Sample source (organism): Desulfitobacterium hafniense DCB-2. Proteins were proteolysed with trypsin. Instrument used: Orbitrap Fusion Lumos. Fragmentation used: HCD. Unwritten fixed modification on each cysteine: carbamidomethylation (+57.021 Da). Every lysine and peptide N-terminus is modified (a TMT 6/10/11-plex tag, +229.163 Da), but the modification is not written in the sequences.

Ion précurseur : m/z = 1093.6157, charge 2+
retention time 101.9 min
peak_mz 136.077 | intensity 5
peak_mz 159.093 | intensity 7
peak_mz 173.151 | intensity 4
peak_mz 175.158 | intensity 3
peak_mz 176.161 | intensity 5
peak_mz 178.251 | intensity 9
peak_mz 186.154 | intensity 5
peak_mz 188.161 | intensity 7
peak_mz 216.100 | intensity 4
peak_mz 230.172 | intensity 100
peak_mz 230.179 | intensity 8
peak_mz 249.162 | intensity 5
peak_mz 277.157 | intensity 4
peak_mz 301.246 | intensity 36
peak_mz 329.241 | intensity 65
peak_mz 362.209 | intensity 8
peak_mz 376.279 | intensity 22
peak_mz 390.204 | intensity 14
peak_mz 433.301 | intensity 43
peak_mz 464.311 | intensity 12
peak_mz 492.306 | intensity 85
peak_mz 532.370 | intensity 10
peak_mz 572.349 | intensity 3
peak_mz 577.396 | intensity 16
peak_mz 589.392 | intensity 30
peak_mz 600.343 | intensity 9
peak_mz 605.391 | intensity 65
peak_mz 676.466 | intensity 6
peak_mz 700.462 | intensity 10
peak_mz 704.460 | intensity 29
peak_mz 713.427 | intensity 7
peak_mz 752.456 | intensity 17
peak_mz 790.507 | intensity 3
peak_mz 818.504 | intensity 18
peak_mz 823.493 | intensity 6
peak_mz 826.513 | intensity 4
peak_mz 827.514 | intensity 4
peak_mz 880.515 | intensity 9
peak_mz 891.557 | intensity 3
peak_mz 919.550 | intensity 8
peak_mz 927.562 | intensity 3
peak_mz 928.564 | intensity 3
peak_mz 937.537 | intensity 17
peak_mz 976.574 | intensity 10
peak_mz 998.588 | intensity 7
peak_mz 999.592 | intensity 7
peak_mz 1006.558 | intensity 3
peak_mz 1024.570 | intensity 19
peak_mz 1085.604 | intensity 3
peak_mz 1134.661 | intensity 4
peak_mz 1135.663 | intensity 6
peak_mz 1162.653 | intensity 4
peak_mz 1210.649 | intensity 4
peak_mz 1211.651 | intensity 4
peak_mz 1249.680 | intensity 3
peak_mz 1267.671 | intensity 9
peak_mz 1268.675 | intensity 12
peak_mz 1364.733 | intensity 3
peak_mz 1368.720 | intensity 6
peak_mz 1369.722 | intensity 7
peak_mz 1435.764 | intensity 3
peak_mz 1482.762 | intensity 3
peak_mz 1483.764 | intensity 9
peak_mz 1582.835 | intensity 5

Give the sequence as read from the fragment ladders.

The 2+ precursor at m/z 1093.6157 corresponds to a neutral mass of 2185.217 Da.

Start at 19.018 (water plus a proton) and follow the y series from the C-terminus:
y1 376.279: +357.261 = K(+229.16)
y2 433.301: +57.022 = G
y3 532.370: +99.069 = V
y4 589.392: +57.022 = G
y5 752.456: +163.064 = Y
y6 823.493: +71.037 = A
y7 880.515: +57.022 = G
y8 937.537: +57.022 = G
y9 1024.570: +87.033 = S
y10 1210.649: +186.079 = W
y11 1267.671: +57.022 = G
y12 1368.720: +101.049 = T
y13 1482.762: +114.042 = N
Last y ion to whole peptide (MH+): 703.46 = residues not identified by this step

b fragments, read from the N-terminus, starting with one proton (1.007):
b1 329.241: +328.234 = V with the terminal +229.16
b2 492.306: +163.065 = Y
b3 605.391: +113.085 = L/I
b4 704.460: +99.069 = V
b5 818.504: +114.044 = N
b6 919.550: +101.046 = T
b7 976.574: +57.024 = G
b8 1162.653: +186.079 = W
b9 1249.680: +87.027 = S

The match is the peptide VYLVNTGWSGGAYGVGK. Its calculated mass is 2185.194 Da. Telling L from I takes more than these masses.

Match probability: 0.99
Ions assigned: {"imm Y": 136.077, "imm W": 159.093, "int NT": 216.100, "intact tag": 230.172, "int YL-CO": 249.162, "int YL": 277.157, "a1": 301.246, "b1": 329.241, "y1": 376.279, "y2": 433.301, "a2": 464.311, "b2": 492.306, "y3": 532.370, "a3": 577.396, "y4": 589.392, "b3": 605.391, "a4": 676.466, "b4": 704.460, "y5": 752.456, "a5": 790.507, "b5": 818.504, "y6": 823.493, "y7": 880.515, "a6": 891.557, "b6": 919.550, "y8": 937.537, "b7": 976.574, "y9-H2O": 1006.558, "y9": 1024.570, "a8": 1134.661, "b8": 1162.653, "y10": 1210.649, "y10 iso1": 1211.651, "b9": 1249.680, "y11": 1267.671, "y11 iso1": 1268.675, "y12": 1368.720, "y12 iso1": 1369.722, "y13": 1482.762}
Probable second peptide in the scan: CPLIITM(ox)LPNSPQVK (2+, m/z 1093.14): b3 600.343, y4 700.462, b4 713.427, b5 826.513, b6 927.562, y7 998.588